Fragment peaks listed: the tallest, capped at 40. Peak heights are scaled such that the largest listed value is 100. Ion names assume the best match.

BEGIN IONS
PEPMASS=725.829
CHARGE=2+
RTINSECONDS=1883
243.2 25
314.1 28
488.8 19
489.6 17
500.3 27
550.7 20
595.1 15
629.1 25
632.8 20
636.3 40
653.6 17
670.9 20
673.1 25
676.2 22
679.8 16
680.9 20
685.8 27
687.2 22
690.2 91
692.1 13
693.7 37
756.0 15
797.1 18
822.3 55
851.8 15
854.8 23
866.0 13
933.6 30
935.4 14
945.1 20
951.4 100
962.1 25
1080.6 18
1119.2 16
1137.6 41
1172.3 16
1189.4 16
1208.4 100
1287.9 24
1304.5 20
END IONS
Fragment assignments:
| m/z | ion |
|---|---|
| 636.3 | y5 |
| 822.3 | y7 +SV |
| 951.4 | y8 +E |
| 1080.6 | y9 +E |
| 1137.6 | y10 +G |
| 1208.4 | y11 +A |
| 243.2 | b2 +[Carbamidomethyl]-AN |
| 314.1 | b3 +A |
| 500.3 | b5 +GE |
| 629.1 | b6 +E |
| 1189.4 | b11 |
| 1304.5 | b12 +D |
| 797.1 | b8-H2O |
| 1172.3 | b11-NH3 |
Candidate peptides:
  [Carbamidomethyl]-ANAGEESVM[Oxidation]NLDK, 60%

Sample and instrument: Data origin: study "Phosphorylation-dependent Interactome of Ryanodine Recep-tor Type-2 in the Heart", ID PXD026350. The sample analysed here came from Mus musculus. Experimental condition: material: heart ventricle lysate. Digestion was done with trypsin. Instrument and fragmentation method: LTQ Orbitrap Discovery, CID. Fragment tolerance: 0.5 m/z.